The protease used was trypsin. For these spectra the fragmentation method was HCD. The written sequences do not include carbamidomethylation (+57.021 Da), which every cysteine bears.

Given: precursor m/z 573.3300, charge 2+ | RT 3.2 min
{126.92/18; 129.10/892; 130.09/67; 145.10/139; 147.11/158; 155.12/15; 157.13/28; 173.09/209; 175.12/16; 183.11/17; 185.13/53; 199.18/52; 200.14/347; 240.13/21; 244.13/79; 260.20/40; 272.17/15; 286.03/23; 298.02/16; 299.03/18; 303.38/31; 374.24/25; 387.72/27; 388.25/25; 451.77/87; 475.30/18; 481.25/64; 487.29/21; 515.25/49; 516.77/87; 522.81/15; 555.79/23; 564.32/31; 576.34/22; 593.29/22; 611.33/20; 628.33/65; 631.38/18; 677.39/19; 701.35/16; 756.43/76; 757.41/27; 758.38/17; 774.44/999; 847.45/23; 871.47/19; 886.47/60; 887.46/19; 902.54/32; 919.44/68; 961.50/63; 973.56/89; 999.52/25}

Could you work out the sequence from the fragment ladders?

Converting the precursor at m/z 573.3300 (2+) to neutral mass gives 1144.645 Da.

With water plus a proton (19.018) as the starting point, the y ladder from the C-terminus reads:
y1 147.11: +128.09 = K
y2 260.20: +113.09 = L/I
y3 374.24: +114.04 = N
y4 475.30: +101.06 = T
y5 576.34: +101.04 = T
y6 677.39: +101.05 = T
y7 774.44: +97.05 = P
y8 902.54: +128.10 = K
y9 973.56: +71.02 = A
From the final y ion to the full peptide (MH+): 172.09 = a gap that fits A + T (order open)

Reading the b ions from the N-terminus, with a proton (1.007) as the start:
b2 173.09: +172.08 = a gap that fits A + T (order open)
b3 244.13: +71.04 = A
b 886.47: +642.34 = an unassigned stretch
End of the b ladder to MH+ - H2O: 241.17 = a gap that fits K + L/I (order open)

These steps get as far as <gap 172.08>AKPTTTNLK, leaving the gaps open. I and L are not distinguished.

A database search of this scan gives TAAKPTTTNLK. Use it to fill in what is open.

TA weighs 172.085, for the gap of 172.08.
Calculated mass 1144.645 Da; observed 1144.645 Da.

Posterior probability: 99%
Marked peaks:
* 774.44 = y7
* 129.10 = y1-18
* 200.14 = AK internal
* 173.09 = b2
* 147.11 = y1
* 145.10 = a2
* 973.56 = y9
* 451.77 = y8^2
* 244.13 = b3
* 756.43 = y7-18
* 130.09 = y1-17
* 628.33 = PTTTNL internal
* 886.47 = b9
* 515.25 = PTTTN internal
* 260.20 = y2
* 902.54 = y8
* 564.32 = p-18^2
* 387.72 = y7^2
* 757.41 = y7-17
* 374.24 = y3
* 576.34 = y5
* 487.29 = y9^2
* 677.39 = y6
* 475.30 = y4
* 522.81 = y10^2